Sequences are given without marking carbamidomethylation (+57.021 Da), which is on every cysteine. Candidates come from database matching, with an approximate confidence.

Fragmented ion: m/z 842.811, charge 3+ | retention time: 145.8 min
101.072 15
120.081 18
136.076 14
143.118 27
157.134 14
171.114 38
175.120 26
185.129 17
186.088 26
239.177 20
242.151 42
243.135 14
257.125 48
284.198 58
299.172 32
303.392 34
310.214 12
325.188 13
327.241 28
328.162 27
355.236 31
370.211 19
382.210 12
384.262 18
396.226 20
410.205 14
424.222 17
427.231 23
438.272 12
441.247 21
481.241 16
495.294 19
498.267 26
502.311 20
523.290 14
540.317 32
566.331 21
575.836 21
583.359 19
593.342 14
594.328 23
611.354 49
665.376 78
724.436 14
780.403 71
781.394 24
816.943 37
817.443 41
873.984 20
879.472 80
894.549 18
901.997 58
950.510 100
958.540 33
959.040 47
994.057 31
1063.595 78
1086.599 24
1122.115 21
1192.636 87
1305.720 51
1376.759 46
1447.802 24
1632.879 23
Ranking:
#1 IGIAGQALGIGQAALELAVDYAQKR - 0.99
PTMs: none
Share of listed intensity explained: 81%
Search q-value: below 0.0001
Source protein: Short-chain specific acyl-CoA dehydrogenase, mitochondrial (Arc42, Q9VDT1)
Location: 266-290
Species: Drosophila melanogaster
Precursor neutral mass: 2525.411 Da
Residues whose order the peaks leave open: I1-G2, G5-Q6, G9-I10, G11-Q12, A22-K24
Annotated peaks: y1 +R = 175.12, y4 +AQK = 502.31, y5 +Y = 665.38, y6 +D = 780.40, y7 +V = 879.47, y8 +A = 950.51, y9 +L = 1063.60, y10 +E = 1192.64, y11 +L = 1305.72, y12 +A = 1376.76, y13 +A = 1447.80, y15 +GQ = 1632.88, y15++ = 816.94, y17++ +GI = 902.00, y18++ +L = 958.54, y19++ +A = 994.06, y21++ +GQ = 1086.60, y22++ +A = 1122.12, b2 +IG = 171.11, b3 +I = 284.20, b4 +A = 355.24, b6 +GQ = 540.32, b7 +A = 611.35, b8 +L = 724.44, b10 +GI = 894.55, b6-NH3 = 523.29, b7-H2O = 593.34, b7-NH3 = 594.33, a2 = 143.12, a4 = 327.24, a7 = 583.36, int IA-CO = 157.13, int IA = 185.13, int GQ = 186.09, int GIA = 242.15, int LE = 243.14, int AGQ = 257.13, int IGQ = 299.17, int AGQA = 328.16, int IAGQ = 370.21, imm. Q = 101.07, imm. Y = 136.08, y15++ M+1 = 817.44, y18++ M+1 = 959.04

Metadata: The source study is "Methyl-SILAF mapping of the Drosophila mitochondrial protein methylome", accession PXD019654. Sample source (organism): Drosophila melanogaster. The peptides result from digestion with trypsin. How were the ions fragmented? By HCD.